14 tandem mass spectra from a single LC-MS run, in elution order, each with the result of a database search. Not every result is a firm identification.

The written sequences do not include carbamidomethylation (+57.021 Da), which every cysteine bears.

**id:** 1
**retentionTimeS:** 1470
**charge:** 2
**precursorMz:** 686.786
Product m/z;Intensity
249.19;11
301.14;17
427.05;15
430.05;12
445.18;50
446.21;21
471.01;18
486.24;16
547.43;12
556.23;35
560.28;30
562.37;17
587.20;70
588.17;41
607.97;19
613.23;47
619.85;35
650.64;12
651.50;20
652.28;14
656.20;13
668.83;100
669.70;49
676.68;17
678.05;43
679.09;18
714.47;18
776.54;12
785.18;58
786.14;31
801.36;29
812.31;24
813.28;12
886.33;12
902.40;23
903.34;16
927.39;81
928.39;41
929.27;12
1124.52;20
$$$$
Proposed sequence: no confident match

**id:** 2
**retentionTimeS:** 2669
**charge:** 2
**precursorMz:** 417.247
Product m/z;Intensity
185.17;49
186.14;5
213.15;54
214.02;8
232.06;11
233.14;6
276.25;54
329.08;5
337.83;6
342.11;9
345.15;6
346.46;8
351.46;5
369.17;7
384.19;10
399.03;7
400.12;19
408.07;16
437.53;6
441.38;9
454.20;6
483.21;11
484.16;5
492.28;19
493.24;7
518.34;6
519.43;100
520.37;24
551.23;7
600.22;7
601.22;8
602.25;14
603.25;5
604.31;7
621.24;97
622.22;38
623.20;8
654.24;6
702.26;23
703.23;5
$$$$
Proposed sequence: LVEFLGR
ID confidence: favoured, 75%
Could also be: none close
Assignments:
| m/z | ion |
|---|---|
| 185.17 | a2 |
| 213.15 | b2 |
| 232.06 | y2 |
| 342.11 | b3 |
| 345.15 | y3 |
| 408.07 | precursor-H2O^2 |
| 492.28 | y4 |
| 493.24 | y4 M+1 |
| 602.25 | b5 |
| 604.31 | y5-NH3 |
| 621.24 | y5 |
| 622.22 | y5 M+1 |
| 702.26 | y6-H2O |

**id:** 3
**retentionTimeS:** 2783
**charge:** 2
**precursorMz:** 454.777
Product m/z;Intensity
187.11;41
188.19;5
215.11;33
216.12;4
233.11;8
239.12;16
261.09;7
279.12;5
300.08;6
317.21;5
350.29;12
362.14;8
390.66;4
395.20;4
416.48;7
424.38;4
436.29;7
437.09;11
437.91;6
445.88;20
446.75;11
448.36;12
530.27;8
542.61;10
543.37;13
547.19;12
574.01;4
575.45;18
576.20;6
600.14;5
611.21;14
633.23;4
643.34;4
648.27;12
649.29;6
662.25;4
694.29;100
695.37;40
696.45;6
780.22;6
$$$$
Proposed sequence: TLFVLTSK
ID confidence: favoured, 75%
Could also be: none close
Assignments:
| m/z | ion |
|---|---|
| 187.11 | a2 |
| 215.11 | b2 |
| 317.21 | y3-H2O |
| 362.14 | b3 |
| 445.88 | precursor-H2O^2 |
| 448.36 | y4 |
| 530.27 | y5-NH3 |
| 547.19 | y5 |
| 694.29 | y6 |
| 695.37 | y6 M+1 |

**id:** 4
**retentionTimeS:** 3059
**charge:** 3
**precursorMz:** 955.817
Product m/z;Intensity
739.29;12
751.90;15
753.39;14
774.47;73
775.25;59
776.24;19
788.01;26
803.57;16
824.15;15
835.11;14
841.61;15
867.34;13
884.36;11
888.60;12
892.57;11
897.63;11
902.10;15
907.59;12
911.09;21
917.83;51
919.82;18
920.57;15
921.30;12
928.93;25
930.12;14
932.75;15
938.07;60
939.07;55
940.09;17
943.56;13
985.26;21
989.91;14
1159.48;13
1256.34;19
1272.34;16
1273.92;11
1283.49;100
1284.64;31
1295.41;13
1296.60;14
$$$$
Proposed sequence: DGKPIQLTEGQEITVTTDYSIKGDEK
ID confidence: uncertain, 60%
Could also be: none close
Assignments:
| m/z | ion |
|---|---|
| 921.30 | y8-H2O |
| 1256.34 | y11 |
| 1283.49 | y23^2 |
| 1295.41 | b24^2 |
| 1296.60 | b12 |

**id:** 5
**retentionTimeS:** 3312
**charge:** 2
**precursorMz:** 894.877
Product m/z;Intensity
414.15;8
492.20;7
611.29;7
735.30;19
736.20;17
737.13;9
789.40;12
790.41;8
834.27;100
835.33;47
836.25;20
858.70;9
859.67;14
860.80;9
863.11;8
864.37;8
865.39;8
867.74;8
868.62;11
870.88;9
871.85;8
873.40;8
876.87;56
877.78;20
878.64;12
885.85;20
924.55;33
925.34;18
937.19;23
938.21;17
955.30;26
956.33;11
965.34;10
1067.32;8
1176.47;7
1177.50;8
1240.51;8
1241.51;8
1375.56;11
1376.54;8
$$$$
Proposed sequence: LFEDAM[+15.9949]TMPGGMGEMR
ID confidence: favoured, 75%
Could also be: LFEDAMTM[+15.9949]PGGMGEMR, outside chance, 15%
Too few site-determining ions to place the modification firmly.
Assignments for the first candidate:
| m/z | ion |
|---|---|
| 492.20 | y4 |
| 834.27 | y8 |
| 835.33 | y8 M+1 |
| 885.85 | precursor-H2O^2 |
| 937.19 | b8-H2O |
| 938.21 | b8-H2O M+1 |
| 955.30 | b8 |
| 956.33 | b8 M+1 |
| 965.34 | y9 |

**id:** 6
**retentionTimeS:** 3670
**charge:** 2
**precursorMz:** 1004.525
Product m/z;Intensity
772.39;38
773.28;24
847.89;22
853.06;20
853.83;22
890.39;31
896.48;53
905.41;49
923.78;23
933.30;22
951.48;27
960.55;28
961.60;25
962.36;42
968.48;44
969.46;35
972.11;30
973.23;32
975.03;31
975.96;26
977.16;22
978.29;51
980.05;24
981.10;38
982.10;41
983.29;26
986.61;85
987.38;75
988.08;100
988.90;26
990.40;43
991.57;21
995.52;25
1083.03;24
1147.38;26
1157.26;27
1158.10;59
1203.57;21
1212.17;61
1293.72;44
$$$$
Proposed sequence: TPVYTIASNAGM[+15.9949]EGALIVGK
ID confidence: uncertain, 60%
Could also be: none close
Assignments:
| m/z | ion |
|---|---|
| 905.41 | y18^2 |
| 933.30 | y9 |
| 990.40 | y10 |
| 991.57 | y10 M+1 |
| 995.52 | precursor-H2O^2 |

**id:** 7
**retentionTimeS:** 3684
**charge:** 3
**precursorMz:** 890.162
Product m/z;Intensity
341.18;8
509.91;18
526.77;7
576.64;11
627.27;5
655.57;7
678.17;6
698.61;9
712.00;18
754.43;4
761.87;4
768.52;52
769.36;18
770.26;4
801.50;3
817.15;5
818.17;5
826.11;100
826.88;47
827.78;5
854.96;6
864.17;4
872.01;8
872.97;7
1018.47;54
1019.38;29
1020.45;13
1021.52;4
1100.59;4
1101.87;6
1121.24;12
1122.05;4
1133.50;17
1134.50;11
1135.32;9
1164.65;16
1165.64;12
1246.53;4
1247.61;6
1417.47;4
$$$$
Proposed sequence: AVEKPIYNHVTGLLDPPELIQPPK
ID confidence: probable, 90%
Could also be: none close
Modifications: none
Explained intensity: 63%
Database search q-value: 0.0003
Assignments:
| m/z | ion |
|---|---|
| 341.18 | y3 |
| 509.91 | y9^2 |
| 526.77 | b9^2 |
| 576.64 | b10^2 |
| 655.57 | b12^2 |
| 712.00 | b13^2 |
| 768.52 | b14^2 |
| 801.50 | b7 |
| 826.11 | b15^2 |
| 1018.47 | y9 |
| 1019.38 | y9 M+1 |
| 1100.59 | b20^2 |
| 1121.24 | y20^2 |
| 1133.50 | y10 |
| 1164.65 | b21^2 |
| 1246.53 | y11 |

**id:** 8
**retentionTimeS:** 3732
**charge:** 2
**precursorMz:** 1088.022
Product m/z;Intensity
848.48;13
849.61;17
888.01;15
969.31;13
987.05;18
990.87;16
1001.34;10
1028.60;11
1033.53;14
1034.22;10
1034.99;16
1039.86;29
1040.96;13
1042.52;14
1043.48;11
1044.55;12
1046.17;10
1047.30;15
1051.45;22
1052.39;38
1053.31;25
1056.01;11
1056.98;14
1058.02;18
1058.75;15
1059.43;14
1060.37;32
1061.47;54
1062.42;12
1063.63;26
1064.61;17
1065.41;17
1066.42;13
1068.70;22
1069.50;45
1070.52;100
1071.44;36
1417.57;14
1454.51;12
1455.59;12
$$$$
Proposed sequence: SDKQYVWEAVADSSSYAIR
ID confidence: probable, 90%
Could also be: none close
Modifications: none
Explained intensity: 11%
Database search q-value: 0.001
Assignments:
| m/z | ion |
|---|---|
| 969.31 | y9 |
| 987.05 | y17^2 |
| 1044.55 | y18^2 |
| 1068.70 | y10 |
| 1454.51 | y13 |
| 1455.59 | y13 M+1 |

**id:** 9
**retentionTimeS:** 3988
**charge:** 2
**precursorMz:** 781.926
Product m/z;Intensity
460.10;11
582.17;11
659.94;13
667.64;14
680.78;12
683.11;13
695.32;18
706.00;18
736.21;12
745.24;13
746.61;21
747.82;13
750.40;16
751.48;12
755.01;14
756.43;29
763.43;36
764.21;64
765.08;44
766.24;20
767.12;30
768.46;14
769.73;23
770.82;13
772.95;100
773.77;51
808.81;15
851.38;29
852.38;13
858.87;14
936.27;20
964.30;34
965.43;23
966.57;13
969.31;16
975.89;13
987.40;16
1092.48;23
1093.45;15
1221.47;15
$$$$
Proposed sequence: QTLQQLDEFLVTK
ID confidence: favoured, 80%
Could also be: none close
Assignments:
| m/z | ion |
|---|---|
| 460.10 | y4 |
| 582.17 | b5-NH3 |
| 667.64 | y11^2 |
| 695.32 | b6-NH3 |
| 736.21 | y6 |
| 772.95 | precursor-H2O^2 |
| 851.38 | y7 |
| 852.38 | y7 M+1 |
| 964.30 | y8 |
| 965.43 | y8 M+1 |
| 1092.48 | y9 |
| 1093.45 | y9 M+1 |

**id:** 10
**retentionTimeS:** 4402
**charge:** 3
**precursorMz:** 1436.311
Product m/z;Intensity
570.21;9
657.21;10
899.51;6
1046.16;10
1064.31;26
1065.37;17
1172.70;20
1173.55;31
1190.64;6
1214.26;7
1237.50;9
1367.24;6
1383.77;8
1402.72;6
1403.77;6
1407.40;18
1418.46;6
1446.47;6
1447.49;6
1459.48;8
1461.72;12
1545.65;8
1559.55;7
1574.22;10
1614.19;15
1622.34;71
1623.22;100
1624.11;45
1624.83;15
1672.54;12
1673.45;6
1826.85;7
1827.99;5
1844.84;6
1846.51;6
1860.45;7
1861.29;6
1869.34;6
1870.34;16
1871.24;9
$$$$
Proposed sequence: DFDIEGCQVPGPASCNSEPGKNWWEGAQYQELSPVQAR
ID confidence: probable, 90%
Could also be: none close
Modifications: only the fixed ones
Explained intensity: 47%
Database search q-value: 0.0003
Assignments:
| m/z | ion |
|---|---|
| 570.21 | y5 |
| 657.21 | y6 |
| 899.51 | y8 |
| 1046.16 | b9-H2O |
| 1064.31 | b9 |
| 1065.37 | b9 M+1 |
| 1172.70 | y20^2 |
| 1173.55 | y10-NH3 |
| 1190.64 | y10 |
| 1237.50 | y21^2 |
| 1446.47 | y13 |
| 1447.49 | y13 M+1 |
| 1459.48 | b26^2 |
| 1545.65 | y27^2 |
| 1559.55 | b28^2 |
| 1574.22 | y28^2 |
| 1622.34 | y29^2 |
| 1844.84 | y33^2 |
| 1860.45 | b33-H2O^2 |
| 1869.34 | b33^2 |

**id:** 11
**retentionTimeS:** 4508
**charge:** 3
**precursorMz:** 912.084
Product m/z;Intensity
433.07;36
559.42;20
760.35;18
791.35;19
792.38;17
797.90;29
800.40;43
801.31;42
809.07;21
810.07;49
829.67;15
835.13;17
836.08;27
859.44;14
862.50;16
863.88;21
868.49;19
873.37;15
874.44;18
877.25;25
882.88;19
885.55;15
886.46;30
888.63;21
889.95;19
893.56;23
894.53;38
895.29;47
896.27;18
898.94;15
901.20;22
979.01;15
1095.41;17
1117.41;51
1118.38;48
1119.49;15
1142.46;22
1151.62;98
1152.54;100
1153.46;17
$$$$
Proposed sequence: unknown

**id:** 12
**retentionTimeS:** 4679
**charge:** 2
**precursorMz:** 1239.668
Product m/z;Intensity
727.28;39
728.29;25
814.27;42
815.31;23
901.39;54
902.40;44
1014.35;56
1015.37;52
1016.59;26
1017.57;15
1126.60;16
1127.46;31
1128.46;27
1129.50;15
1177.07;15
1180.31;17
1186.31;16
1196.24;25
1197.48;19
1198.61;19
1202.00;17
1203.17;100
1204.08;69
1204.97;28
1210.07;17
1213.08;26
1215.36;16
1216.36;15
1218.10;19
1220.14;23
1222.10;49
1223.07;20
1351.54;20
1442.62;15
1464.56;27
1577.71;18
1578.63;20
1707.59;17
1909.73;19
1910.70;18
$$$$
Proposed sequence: NILEVGPENASQVILSSPVLNER
ID confidence: probable, 90%
Could also be: none close
Modifications: none
Explained intensity: 35%
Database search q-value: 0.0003
Assignments:
| m/z | ion |
|---|---|
| 727.28 | y6 |
| 814.27 | y7 |
| 815.31 | y7 M+1 |
| 901.39 | y8 |
| 1014.35 | y9 |
| 1127.46 | y10 |
| 1128.46 | y10 M+1 |
| 1351.54 | b13 |
| 1464.56 | b14 |
| 1577.71 | b15 |
| 1578.63 | b15 M+1 |
| 1909.73 | y18 |
| 1910.70 | y18 M+1 |

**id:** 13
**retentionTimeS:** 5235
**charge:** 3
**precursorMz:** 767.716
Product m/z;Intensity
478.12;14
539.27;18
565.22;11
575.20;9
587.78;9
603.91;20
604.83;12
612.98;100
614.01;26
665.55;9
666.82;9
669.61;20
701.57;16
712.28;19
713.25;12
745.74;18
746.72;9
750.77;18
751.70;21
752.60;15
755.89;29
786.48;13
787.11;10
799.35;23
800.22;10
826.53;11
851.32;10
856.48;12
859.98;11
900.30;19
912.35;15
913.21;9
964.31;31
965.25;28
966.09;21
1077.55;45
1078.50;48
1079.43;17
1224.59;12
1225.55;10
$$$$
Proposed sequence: LAMQEFMILPVGATSFSEAMK
ID confidence: probable, 90%
Could also be: none close
Modifications: none
Explained intensity: 59%
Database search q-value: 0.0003
Assignments:
| m/z | ion |
|---|---|
| 478.12 | y4 |
| 565.22 | y5 |
| 587.78 | b10^2 |
| 603.91 | y12-H2O^2 |
| 612.98 | y12^2 |
| 669.61 | y13^2 |
| 701.57 | b13^2 |
| 712.28 | y6 |
| 786.48 | b15-H2O^2 |
| 799.35 | y7 |
| 800.22 | y7 M+1 |
| 851.32 | b7 |
| 859.98 | b16-H2O^2 |
| 900.30 | y8 |
| 912.35 | b17^2 |
| 964.31 | b8 |
| 1077.55 | b9 |
| 1078.50 | b20^2 |
| 1224.59 | y12 |
| 1225.55 | y12 M+1 |

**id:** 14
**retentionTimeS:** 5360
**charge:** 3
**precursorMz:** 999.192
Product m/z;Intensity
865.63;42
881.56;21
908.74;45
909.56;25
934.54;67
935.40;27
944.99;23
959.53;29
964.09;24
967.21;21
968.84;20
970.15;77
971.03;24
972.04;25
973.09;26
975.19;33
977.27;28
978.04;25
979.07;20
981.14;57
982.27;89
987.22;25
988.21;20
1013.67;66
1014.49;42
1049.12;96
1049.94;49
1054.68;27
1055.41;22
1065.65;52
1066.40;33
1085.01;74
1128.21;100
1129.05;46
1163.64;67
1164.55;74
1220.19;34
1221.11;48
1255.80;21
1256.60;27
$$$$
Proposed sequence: LALSTAIASAASAGSSIVVEEFGDKFTQPK
ID confidence: uncertain, 60%
Could also be: none close
Assignments:
| m/z | ion |
|---|---|
| 934.54 | y17^2 |
| 970.15 | b11 or y18^2 |
| 1013.67 | y19^2 |
| 1049.12 | y20^2 |
| 1128.21 | b13 or y22^2 |
| 1163.64 | y23^2 |
| 1220.19 | y24^2 |
| 1255.80 | y25^2 |

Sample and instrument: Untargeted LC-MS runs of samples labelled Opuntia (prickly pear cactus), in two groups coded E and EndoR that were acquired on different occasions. Peptides were produced with trypsin as the protease. Fragmentation type: CID. Fragments were measured at unit resolution, so match them within 0.5 m/z.